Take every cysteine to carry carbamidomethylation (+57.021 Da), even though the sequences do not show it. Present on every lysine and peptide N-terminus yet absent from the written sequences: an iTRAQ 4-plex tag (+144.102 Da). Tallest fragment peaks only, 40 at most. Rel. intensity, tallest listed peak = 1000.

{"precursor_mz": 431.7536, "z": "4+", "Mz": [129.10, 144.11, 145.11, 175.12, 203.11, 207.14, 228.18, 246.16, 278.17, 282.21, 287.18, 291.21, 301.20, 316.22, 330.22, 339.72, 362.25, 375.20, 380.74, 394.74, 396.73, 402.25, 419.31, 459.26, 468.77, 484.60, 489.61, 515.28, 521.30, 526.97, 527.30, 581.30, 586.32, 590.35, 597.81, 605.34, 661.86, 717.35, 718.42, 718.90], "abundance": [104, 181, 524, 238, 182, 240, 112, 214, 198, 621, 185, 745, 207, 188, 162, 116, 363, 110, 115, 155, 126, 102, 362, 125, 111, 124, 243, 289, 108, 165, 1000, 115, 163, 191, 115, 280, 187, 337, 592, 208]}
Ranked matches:
* LKEEEEDKK | 99%
Chemical formula: C64[13C]12H130N16[15N]4O24
Calculated monoisotopic mass: 1722.9851 Da
Mass error: +0.1 ppm
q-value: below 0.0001
Protein's organism: Mus musculus
Measured neutral mass: 1722.985 Da
Residues whose order the peaks leave open: none
Assigned peaks:
ion	m/z
tag ion	145.11
y2^2	282.21
y1	291.21
b3^2	330.22
y3^2	339.72
b4^2	394.74
b5^2	459.26
y5^2	468.77
y8^3	489.61
b7^2	581.30
y7^2	597.81

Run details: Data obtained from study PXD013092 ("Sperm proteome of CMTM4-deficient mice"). The material is from Mus musculus. Sample conditions: material: sperm; itraq mix: Cmtm4 knockout and wild type. Digestion was done with trypsin. What were the spectra measured on? Q Exactive.